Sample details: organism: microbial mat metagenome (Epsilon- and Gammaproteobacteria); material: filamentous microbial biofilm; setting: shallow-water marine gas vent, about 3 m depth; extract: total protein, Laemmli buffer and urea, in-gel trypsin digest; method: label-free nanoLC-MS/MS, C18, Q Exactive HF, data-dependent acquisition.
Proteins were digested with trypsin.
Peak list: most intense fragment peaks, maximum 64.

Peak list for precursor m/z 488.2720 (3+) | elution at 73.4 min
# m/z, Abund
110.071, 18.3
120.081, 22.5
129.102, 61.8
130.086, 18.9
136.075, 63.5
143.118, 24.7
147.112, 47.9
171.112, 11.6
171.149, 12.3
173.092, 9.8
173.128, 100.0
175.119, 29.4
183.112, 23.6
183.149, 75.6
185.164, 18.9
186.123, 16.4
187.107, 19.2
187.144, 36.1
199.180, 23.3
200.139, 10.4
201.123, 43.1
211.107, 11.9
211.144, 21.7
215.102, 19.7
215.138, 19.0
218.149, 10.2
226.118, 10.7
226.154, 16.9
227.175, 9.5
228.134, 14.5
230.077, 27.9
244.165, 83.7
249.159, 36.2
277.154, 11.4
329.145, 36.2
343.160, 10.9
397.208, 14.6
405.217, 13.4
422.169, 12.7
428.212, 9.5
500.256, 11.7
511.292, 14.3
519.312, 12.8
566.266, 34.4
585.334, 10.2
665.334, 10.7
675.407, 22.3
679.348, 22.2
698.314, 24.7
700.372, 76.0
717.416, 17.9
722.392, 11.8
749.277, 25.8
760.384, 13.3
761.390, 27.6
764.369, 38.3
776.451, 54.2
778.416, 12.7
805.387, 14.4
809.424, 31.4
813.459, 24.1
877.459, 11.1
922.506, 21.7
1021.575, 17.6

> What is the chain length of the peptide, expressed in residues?
13 residues in total.

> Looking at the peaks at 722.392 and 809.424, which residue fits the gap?
Gap: 87.032 | Match: serine (S) | Residue mass: 87.032

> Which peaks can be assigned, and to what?
ion	m/z
y1 +K	147.112
y2 +P	244.165
y5 +NNI	585.334
y6 +H	722.392
y7 +S	809.424
y7^2	405.217
y8 +L	922.506
y9 +V	1021.575
y9^2	511.292
b2 +IN	228.134
b3 +D	343.160
y1-H2O	129.102
y1-NH3	130.086
y2-H2O	226.154
b2-NH3	211.107
a2	200.139
internal NDV	329.145
internal NDVV	428.212
H immonium	110.071

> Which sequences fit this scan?
INDVVLSHNNIPK (high, 99%)

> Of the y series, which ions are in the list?
y1, y2, y5, y6, y7, y8 and y9.